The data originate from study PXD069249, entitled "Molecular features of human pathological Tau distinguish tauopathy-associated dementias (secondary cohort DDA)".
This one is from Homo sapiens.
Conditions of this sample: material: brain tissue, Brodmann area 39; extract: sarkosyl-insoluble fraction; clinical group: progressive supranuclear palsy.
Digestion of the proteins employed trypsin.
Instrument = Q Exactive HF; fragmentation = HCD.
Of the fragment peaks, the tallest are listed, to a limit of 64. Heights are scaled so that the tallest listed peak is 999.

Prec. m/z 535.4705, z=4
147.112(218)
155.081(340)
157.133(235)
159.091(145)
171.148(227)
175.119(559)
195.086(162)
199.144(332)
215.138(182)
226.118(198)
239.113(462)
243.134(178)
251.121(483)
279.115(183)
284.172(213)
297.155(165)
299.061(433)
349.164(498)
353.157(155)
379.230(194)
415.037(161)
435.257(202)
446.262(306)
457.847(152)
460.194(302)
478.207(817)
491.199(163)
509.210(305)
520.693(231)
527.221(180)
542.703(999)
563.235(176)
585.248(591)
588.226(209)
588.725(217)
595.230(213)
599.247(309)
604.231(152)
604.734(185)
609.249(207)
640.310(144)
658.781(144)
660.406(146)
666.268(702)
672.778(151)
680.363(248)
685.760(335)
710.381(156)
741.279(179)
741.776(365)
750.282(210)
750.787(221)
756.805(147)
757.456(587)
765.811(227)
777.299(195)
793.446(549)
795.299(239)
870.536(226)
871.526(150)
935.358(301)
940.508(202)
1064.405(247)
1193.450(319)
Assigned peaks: nothing assigned
Leading candidate: no confident match